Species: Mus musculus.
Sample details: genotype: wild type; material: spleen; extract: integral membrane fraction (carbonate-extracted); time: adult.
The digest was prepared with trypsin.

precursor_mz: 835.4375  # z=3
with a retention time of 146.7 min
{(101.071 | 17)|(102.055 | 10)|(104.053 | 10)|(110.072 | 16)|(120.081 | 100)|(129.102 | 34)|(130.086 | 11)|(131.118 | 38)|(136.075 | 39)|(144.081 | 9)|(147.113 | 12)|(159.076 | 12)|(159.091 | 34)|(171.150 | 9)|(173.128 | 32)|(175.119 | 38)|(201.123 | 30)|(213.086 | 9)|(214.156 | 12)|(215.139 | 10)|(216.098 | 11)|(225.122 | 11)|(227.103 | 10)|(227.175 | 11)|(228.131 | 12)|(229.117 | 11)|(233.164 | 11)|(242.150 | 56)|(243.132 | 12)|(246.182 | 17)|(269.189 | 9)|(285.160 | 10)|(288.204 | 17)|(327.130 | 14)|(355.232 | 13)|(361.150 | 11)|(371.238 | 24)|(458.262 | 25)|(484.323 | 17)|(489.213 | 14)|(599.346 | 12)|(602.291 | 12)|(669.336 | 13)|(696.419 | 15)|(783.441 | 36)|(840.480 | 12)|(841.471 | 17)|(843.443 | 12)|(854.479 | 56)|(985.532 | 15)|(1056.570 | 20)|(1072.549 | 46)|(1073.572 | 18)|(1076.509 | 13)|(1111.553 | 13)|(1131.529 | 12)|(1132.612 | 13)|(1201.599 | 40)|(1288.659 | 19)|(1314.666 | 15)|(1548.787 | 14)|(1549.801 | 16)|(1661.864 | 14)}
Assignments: 101.071 (imm Q); 102.055 (imm E); 104.053 (imm M); 110.072 (imm H); 120.081 (imm F); 159.076 (AS internal); 173.128 (LS-28 internal); 175.119 (y1); 201.123 (LS internal); 214.156 (a2); 215.139 (TL internal); 216.098 (QS internal); 225.122 (b2-17); 227.175 (IL internal); 242.150 (b2); 243.132 (LE internal); 288.204 (y2); 355.232 (LQI internal); 489.213 (b4); 602.291 (b5); 696.419 (y6); 783.441 (y7); 843.443 (b7); 854.479 (y8); 985.532 (y9); 1072.549 (y10); 1201.599 (y11); 1314.666 (y12); 1548.787 (y14); 1549.801 (y14 13C); 1661.864 (y15)
Candidate sequences:
1. LQSC(+57.02)LQILSFLESMASGTLHLR, 0.99
Mods: carbamidomethylation on C4; Molecular formula: C109H182N30O33S2; Precursor mass error: -0.8 ppm; Share of listed intensity explained: 58%; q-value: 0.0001; Protein: WD repeat- and FYVE domain-containing protein 4 (Wdfy4, E9Q2M9); Position in protein: 760-781; Species: Mus musculus